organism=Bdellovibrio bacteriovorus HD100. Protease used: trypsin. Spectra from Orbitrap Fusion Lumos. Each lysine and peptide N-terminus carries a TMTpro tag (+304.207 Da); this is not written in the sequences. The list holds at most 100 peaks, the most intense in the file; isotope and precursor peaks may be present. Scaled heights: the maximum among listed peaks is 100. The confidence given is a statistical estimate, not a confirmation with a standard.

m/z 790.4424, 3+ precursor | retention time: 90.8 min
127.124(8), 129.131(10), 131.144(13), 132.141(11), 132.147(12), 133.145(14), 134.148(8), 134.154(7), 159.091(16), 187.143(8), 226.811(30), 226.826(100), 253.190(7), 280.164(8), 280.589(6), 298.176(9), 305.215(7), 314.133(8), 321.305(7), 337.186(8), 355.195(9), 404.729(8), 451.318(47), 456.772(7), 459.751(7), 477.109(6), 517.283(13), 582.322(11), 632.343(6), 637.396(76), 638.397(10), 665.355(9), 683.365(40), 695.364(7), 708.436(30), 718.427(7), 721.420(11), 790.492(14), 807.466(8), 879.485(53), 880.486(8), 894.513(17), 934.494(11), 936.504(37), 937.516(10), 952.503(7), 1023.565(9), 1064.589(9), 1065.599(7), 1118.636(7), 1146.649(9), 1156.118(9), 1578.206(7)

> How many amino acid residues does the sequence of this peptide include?
Residue count: 15.

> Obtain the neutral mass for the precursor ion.
The m/z less the proton mass (1.00728), all multiplied by 3, is 2368.305 Da.

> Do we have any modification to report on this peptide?
Negative.

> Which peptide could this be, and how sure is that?
1) YNTPVGPLSLEWAWK (0.99)

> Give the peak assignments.
127.124 [tag reporter]; 129.131 [tag reporter]; 131.144 [tag reporter]; 132.141 [tag reporter]; 132.147 [tag reporter]; 133.145 [tag reporter]; 134.148 [tag reporter]; 134.154 [tag reporter]; 159.091 [imm W]; 280.164 [int(TPV-H2O)]; 298.176 [int(TPV)]; 305.215 [whole tag]; 355.195 [int(TPVG)]; 451.318 [y1]; 582.322 [b2]; 637.396 [y2]; 638.397 [y2 isotope]; 665.355 [b3-H2O]; 683.365 [b3]; 708.436 [y3]; 879.485 [b5]; 880.486 [b5 isotope]; 894.513 [y4]; 936.504 [b6]; 1023.565 [y5]; 1118.636 [y6-H2O]; 1146.649 [b8]